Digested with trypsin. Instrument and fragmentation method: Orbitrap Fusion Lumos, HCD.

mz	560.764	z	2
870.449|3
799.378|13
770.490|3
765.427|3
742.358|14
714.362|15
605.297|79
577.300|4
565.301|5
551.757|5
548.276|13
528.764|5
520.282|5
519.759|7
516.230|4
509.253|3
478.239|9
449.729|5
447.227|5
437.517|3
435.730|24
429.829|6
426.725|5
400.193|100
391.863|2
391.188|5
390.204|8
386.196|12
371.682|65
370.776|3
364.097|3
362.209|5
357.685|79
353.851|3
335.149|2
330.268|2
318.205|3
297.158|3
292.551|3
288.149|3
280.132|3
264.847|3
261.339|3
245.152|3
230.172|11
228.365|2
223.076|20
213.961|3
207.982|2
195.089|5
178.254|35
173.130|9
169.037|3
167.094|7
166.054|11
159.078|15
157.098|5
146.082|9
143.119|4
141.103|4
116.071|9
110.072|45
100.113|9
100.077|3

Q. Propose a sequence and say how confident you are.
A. (tmt)-C(cam)GTGHGVGM(ox)
Conf.: 99%
Other contenders: none found

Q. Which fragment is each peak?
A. immonium H (110.072), internal GV (157.098), y2-CH4SO (159.078), y1 (166.054), internal GH-CO (167.094), internal GH (195.089), y2 (223.076), cleaved tag (230.172), a1 (362.209), b5²⁺ (371.682), b1 (390.204), b6-H2O²⁺ (391.188), b6²⁺ (400.193), b2 (447.227), b7²⁺ (449.729), b8²⁺ (478.239), y6-CH4SO (509.253), y5 (516.230), a3 (520.282), precursor-CH4SO²⁺ (528.764), b3 (548.276), precursor-H2O²⁺ (551.757), a4 (577.300), b4 (605.297), a5 (714.362), b5 (742.358), b6 (799.378)

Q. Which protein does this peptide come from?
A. Peptidase M24 (Dhaf_4587, B8FWU0), residues 465 to 473.

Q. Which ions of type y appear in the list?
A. y1, y2 and y5.